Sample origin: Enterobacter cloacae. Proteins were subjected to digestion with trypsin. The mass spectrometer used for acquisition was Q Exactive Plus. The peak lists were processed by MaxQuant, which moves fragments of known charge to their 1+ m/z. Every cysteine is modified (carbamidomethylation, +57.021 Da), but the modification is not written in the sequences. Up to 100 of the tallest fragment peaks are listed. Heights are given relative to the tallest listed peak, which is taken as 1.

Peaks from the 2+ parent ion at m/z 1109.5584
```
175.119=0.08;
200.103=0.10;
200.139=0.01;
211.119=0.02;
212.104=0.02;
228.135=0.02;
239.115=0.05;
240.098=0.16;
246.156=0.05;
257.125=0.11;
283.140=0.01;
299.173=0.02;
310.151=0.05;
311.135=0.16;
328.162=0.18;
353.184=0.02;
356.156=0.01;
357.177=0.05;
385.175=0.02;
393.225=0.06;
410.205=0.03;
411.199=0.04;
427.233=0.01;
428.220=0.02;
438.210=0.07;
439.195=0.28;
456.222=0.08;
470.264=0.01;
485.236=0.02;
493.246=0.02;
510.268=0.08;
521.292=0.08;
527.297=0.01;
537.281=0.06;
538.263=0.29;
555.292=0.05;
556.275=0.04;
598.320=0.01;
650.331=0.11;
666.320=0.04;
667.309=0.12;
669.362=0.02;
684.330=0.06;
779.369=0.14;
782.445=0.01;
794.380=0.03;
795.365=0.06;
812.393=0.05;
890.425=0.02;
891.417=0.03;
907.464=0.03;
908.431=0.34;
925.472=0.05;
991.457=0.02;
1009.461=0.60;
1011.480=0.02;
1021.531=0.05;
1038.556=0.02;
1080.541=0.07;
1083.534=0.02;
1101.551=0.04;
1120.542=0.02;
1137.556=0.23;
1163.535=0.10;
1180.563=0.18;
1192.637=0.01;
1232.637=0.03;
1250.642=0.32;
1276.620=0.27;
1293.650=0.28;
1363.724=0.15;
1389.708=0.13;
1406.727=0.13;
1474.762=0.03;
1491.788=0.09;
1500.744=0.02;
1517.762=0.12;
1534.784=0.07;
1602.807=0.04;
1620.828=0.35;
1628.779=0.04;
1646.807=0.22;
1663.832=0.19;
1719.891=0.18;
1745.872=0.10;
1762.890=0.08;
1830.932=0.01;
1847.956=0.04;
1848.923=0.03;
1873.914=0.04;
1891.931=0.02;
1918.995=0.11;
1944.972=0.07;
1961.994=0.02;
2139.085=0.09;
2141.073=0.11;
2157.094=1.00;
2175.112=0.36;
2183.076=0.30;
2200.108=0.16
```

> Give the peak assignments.
y1 at 175.12 | int. QA at 200.10 | int. QV-28 at 200.14 | int. QV at 228.14 | b2-18 at 239.12 | b2-17 at 240.10 | y2 at 246.16 | b2 at 257.13 | int. AQV at 299.17 | b3-18 at 310.15 | b3-17 at 311.14 | b3 at 328.16 | int. QVE at 357.18 | y3 at 393.23 | int. QAQV at 427.23 | b4-18 at 438.21 | b4-17 at 439.20 | b4 at 456.22 | int. VEQI at 470.26 | int. QVEQ at 485.24 | a5 at 527.30 | b5-18 at 537.28 | b5-17 at 538.26 | b5 at 555.29 | y5 at 650.33 | b6-18 at 666.32 | b6-17 at 667.31 | b6 at 684.33 | y6 at 779.37 | b7-18 at 794.38 | b7-17 at 795.37 | b7 at 812.39 | b8-18 at 907.46 | b8 at 925.47 | y8-18 at 991.46 | y8 at 1009.46 | b9-17 at 1021.53 | b9 at 1038.56 | y9-17 at 1163.54 | y9 at 1180.56 | b10-17 at 1192.64 | y10-17 at 1276.62 | y10 at 1293.65 | y11-17 at 1389.71 | y11 at 1406.73 | y12-17 at 1517.76 | y12 at 1534.78 | y13-17 at 1646.81 | y13 at 1663.83 | y14-17 at 1745.87 | y14 at 1762.89 | y15-17 at 1873.91 | y16-17 at 1944.97 | y16 at 1961.99

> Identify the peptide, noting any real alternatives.
QQAQVEQILK[Carbamyl]TEEEQFAR 90%

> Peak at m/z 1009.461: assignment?
m/z 1009.461 is labelled y8, which refers to the last 8 residues (TEEEQFAR), charge 1+.

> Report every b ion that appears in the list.
b2, b3, b4, b5, b6, b7, b8 and b9.

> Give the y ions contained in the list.
y1, y2, y3, y5, y6, y8, y9, y10, y11, y12, y13, y14 and y16.